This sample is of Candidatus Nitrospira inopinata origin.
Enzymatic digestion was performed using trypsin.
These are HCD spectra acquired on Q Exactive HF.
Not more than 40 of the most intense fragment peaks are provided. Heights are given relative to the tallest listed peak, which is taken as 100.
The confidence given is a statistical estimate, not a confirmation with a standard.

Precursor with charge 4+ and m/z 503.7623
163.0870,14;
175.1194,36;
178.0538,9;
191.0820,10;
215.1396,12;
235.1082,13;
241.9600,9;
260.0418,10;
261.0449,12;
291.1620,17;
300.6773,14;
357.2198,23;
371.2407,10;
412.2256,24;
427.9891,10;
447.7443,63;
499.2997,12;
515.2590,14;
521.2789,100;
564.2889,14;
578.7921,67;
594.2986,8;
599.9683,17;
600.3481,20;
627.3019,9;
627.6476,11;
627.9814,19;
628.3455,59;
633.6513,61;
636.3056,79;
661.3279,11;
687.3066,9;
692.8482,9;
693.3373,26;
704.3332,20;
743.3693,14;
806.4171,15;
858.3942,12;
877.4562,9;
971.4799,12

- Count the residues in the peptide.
  Its length is 16 residues.

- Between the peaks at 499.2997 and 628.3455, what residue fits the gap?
  The separation is 129.0458, consistent with glutamate (E) at residue mass 129.0426.

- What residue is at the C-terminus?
  Arginine, symbol R.

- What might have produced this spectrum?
  LTRQELDDFALESYRR
Confidence: very strong

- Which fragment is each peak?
  521.2789: y8(2+); 636.3056: y10(2+); 578.7921: y9(2+); 447.7443: y7(2+); 633.6513: y15(3+); 628.3455: b5; 175.1194: y1; 693.3373: y5-17; 412.2256: y6(2+); 600.3481: a5; 291.1620: y4(2+); 599.9683: y14(3+); 806.4171: y6-17; 515.2590: internal TRQE; 564.2889: y4-17; 971.4799: b8; 215.1396: b2; 499.2997: b4; 371.2407: b3; 692.8482: y11(2+); 877.4562: y7-17; 627.3019: y10-18(2+)

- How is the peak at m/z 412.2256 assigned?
  The ion y6(2+) gives the peak at m/z 412.2256; it corresponds to the last 6 residues (LESYRR), charge 2+.

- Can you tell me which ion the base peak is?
  The peak at m/z 521.2789 comes from y8(2+), that is, the last 8 residues (FALESYRR), charge 2+.

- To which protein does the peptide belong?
  Acetyl-CoA acetyltransferase (atoB, A0A0S4KN93), residues 175 to 190.